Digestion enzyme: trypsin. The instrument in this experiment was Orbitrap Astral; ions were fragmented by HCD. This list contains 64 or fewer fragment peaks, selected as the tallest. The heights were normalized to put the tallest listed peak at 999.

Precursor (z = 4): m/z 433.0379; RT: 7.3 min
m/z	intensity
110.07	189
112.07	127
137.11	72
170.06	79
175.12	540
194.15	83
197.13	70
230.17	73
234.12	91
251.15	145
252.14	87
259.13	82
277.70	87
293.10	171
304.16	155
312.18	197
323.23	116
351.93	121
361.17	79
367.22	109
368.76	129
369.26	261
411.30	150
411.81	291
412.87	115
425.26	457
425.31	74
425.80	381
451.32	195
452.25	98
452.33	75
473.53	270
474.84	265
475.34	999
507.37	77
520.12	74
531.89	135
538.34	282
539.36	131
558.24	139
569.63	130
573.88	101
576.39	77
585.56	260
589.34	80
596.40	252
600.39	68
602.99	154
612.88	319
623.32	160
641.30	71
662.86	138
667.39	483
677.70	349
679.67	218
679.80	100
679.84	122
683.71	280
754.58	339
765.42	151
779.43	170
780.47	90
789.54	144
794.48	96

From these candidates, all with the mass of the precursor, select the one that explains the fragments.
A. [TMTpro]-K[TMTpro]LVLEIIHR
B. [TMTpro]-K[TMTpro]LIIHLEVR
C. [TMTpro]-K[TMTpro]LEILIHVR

Choose A, [TMTpro]-K[TMTpro]LVLEIIHR. The matched b and y ions number 10 for A, 3 for B and 3 for C.

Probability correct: 0.99
Ion assignments:
| m/z | ion |
|---|---|
| 110.07 | imm. H |
| 175.12 | y1 |
| 312.18 | y2 |
| 369.26 | b1++ |
| 425.26 | y3 |
| 425.80 | b2++ |
| 475.34 | b3++ |
| 538.34 | y4 |
| 596.40 | b5++ |
| 667.39 | y5 |
| 780.47 | y6 |